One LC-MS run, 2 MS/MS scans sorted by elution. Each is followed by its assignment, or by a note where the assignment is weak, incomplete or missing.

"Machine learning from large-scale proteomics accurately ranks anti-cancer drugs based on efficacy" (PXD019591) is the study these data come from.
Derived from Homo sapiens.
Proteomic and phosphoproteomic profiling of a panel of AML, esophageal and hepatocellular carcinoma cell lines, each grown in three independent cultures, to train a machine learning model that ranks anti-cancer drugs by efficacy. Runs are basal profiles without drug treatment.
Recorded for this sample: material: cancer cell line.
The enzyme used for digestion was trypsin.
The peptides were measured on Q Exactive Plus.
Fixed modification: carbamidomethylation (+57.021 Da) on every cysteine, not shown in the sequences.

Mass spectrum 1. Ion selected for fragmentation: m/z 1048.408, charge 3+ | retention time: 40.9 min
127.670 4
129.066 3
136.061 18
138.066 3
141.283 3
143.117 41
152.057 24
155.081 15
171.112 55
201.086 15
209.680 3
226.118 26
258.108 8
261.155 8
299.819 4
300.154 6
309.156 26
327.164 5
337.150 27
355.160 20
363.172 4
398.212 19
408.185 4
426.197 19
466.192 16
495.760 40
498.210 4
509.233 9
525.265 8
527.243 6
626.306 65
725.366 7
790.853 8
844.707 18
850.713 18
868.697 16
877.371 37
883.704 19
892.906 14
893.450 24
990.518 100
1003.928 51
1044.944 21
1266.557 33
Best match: VAEPGAEATS(+79.97)S(+79.97)TGEESGS(+79.97)EHPPAVPMHNK
Estimated probability: 0.15
Also possible: VAEPGAEAT(+79.97)S(+79.97)STGEESGS(+79.97)EHPPAVPMHNK [0.10]; VAEPGAEATS(+79.97)S(+79.97)TGEES(+79.97)GSEHPPAVPMHNK [0.10]; VAEPGAEAT(+79.97)SS(+79.97)TGEESGS(+79.97)EHPPAVPMHNK [0.05]; anything else [0.60]
Matched peaks for the leading candidate:
* 990.52 = y9
* 626.31 = y5
* 171.11 = b2
* 143.12 = a2
* 495.76 = y9 2+
* 226.12 = int(PGA)
* 893.45 = y8
* 355.16 = int(AEPG)
* 398.21 = y3
* 426.20 = int(PGAEA)
* 155.08 = int(PG)
* 201.09 = int(AE)
* 892.91 = y17-H3PO4 2+
* 261.16 = y2
* 258.11 = int(GAE)
* 525.27 = b6
* 725.37 = y6
* 527.24 = int(PGAEAT)
* 300.15 = b3
* 129.07 = int(GA)

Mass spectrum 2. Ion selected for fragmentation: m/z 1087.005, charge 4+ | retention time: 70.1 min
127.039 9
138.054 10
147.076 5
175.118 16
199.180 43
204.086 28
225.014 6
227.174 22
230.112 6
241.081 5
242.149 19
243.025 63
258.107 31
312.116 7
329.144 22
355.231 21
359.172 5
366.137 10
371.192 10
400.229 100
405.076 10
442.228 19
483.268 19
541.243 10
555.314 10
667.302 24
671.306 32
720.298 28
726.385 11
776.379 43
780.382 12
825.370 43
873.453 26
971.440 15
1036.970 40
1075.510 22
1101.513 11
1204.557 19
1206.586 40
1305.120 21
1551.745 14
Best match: ILQEAQNLMALTNVDT(+79.97)PLKGGLNT(+79.97)PLHESDFSGVT(+79.97)PQR
Estimated probability: 0.50
Also possible: ILQEAQNLMALT(+79.97)NVDTPLKGGLNT(+79.97)PLHESDFSGVT(+79.97)PQR [0.25]; ILQEAQNLMALT(+79.97)NVDT(+79.97)PLKGGLNTPLHESDFSGVT(+79.97)PQR [0.10]; anything else [0.15]
Matched peaks for the leading candidate:
* 400.23 = y3
* 776.38 = y14-H3PO4 2+
* 825.37 = y14 2+
* 199.18 = a2
* 1206.59 = y22-H3PO4 2+
* 671.31 = y12-H3PO4 2+
* 258.11 = int(QE)
* 720.30 = y12 2+
* 873.45 = y8-H3PO4
* 227.17 = b2
* 1075.51 = y10-H3PO4
* 329.14 = int(QEA)
* 355.23 = b3
* 483.27 = y4-H3PO4
* 1204.56 = y11-H3PO4
* 242.15 = int(LQ)
* 442.23 = int(LQEA)
* 175.12 = y1
* 971.44 = y8
* 1551.75 = y14-H3PO4
* 780.38 = b7-NH3
* 726.39 = y7-H3PO4
* 1101.51 = y20-H3PO4 2+
* 371.19 = int(LQE)
* 555.31 = b5
* 230.11 = int(QE-CO)
* 359.17 = int(NLM)